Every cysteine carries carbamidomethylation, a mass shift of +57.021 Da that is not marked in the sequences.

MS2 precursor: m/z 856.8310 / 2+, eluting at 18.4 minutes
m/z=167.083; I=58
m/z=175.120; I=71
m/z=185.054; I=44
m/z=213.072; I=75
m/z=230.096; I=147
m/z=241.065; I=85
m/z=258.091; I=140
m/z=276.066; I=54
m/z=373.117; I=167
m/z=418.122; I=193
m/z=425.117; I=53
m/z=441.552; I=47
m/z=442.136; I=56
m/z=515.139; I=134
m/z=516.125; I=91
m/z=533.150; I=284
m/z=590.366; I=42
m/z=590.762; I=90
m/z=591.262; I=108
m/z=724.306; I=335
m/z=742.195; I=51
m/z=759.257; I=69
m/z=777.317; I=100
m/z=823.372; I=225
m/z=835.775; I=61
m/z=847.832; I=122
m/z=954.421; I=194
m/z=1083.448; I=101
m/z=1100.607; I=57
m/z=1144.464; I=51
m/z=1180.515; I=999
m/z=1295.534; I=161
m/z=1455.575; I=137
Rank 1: CPCDPEMVSNSTCR, probability 99%
Elemental formula: C64H105N21O26S4
Calculated monoisotopic mass: 1711.6422 Da
Measured neutral mass: 1711.647 Da
Order not shown by the fragments: C1-P2, S9-C13
Labelled peaks:
- 175.120: y1
- 230.096: a2
- 258.091: b2
- 276.066: internal CD
- 373.117: internal PCD
- 418.122: b3
- 515.139: b4-H2O
- 533.150: b4
- 590.762: y10++
- 591.262: y10++ M+1
- 724.306: y6
- 759.257: b6
- 823.372: y7
- 847.832: parent-H2O++
- 954.421: y8
- 1083.448: y9
- 1180.515: y10
- 1295.534: y11
- 1455.575: y12

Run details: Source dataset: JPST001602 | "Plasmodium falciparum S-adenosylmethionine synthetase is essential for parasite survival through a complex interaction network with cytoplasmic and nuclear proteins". Proteolytic enzyme: trypsin. Precursor fragmentation: HCD.